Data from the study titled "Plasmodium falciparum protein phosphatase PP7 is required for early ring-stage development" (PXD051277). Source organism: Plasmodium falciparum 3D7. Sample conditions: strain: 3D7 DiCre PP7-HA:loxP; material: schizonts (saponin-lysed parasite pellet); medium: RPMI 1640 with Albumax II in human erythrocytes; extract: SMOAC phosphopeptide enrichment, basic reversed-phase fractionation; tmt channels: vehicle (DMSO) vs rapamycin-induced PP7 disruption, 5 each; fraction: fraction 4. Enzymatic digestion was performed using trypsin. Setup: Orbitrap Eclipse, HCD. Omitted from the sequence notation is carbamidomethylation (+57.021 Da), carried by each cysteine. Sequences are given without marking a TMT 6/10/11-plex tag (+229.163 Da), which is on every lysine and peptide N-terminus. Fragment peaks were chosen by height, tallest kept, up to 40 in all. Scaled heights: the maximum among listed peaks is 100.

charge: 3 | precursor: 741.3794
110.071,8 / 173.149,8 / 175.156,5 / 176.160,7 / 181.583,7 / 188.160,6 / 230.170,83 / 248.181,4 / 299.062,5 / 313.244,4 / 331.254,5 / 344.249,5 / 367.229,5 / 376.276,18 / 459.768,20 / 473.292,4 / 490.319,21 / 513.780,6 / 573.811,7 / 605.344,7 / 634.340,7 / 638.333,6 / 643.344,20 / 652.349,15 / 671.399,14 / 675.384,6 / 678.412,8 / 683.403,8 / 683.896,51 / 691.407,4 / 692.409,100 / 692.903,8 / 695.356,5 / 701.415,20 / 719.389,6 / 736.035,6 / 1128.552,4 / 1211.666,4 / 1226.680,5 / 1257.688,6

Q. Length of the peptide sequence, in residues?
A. 13 amino acid residues.

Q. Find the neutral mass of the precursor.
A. Mass (neutral) 2221.116 Da, computed as (m/z − 1.00728) × 3.

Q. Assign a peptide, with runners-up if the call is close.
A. SKEDNNENNNDNK [0.99]

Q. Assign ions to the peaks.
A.
376.276	y1
490.319	y2
605.344	y3
719.389	y4
459.768	b4²⁺
573.811	b6²⁺
638.333	b7²⁺
695.356	b8²⁺
473.292	y2-NH3
230.170	tag ion

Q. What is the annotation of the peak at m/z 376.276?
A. For m/z 376.276, the assignment is y1: the last residue (K), charge 1+.

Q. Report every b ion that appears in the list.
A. b4, b6, b7 and b8.